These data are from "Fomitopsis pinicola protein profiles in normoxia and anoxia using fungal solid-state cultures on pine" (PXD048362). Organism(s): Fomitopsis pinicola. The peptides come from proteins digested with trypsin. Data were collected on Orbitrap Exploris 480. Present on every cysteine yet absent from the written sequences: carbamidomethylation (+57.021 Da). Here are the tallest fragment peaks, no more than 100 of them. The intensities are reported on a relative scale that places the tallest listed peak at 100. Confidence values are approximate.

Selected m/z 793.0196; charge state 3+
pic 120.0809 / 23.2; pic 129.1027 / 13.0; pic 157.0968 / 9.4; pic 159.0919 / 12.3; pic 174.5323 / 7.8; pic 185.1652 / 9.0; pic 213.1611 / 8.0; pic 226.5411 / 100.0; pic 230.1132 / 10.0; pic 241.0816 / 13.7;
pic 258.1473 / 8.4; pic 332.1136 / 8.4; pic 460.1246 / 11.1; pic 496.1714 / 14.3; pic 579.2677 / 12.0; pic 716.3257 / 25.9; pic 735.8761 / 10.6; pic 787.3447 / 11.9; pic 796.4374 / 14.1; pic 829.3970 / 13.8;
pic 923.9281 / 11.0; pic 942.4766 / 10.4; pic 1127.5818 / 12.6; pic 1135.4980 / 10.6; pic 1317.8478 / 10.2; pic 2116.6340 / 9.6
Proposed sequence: QEDGTFNDDDLANLLHDSTEK (prob. 90%)
Modified residues: none
Error: +0.7 ppm
Cleavages seen: 6 of 20
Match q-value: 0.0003
Interpreted peaks:
mz,ion
120.0809,imm F
129.1027,y_1-H2O
230.1132,a_2
241.0816,b_2-NH3
258.1473,y_2-H2O
579.2677,y_5
716.3257,y_6
787.3447,precursor-NH3^3
829.3970,y_7
923.9281,y_16^2
942.4766,y_8
1127.5818,y_10